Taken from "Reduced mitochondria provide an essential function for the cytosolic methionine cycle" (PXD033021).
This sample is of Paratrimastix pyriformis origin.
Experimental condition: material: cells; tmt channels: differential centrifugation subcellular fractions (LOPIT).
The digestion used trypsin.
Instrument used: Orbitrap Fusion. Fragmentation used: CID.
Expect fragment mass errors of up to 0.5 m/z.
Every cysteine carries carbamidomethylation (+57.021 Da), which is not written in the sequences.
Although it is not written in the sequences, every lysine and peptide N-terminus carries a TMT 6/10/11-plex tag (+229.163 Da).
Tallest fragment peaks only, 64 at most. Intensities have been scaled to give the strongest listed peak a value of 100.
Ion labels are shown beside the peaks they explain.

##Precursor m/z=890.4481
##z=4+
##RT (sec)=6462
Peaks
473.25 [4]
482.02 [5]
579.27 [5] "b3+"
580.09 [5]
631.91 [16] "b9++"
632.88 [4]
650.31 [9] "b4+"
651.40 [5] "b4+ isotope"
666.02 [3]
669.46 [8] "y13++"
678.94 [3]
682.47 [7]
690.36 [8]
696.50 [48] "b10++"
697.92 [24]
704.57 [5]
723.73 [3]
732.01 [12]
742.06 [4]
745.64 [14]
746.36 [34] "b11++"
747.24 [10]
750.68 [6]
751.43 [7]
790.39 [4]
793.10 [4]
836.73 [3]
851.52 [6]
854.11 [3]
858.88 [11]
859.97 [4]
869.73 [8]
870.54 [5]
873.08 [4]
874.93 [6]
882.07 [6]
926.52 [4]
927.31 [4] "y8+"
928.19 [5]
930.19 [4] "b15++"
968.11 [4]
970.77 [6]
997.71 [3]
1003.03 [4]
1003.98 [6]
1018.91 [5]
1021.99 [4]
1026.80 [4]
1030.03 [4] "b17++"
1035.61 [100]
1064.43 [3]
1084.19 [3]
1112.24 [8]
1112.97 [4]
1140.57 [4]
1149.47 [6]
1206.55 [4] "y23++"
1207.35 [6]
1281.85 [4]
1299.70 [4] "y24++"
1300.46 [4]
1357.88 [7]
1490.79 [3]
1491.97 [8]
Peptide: VLHAPVDWDEVPAEATVYGPGAQPM(ox)THAQAR
Match probability: 0.90
Modified residues: oxidation on M25; Calculated mass: 3557.7564 Da; Matched intensity: 27%; Cleavages seen: 11 of 30; Protein's organism: Paratrimastix pyriformis; Precursor neutral mass: 3557.763 Da; Order not shown by the fragments: V1-H3, P5-D7, P12-A15, T16-V17, G19-Q23, P24-R31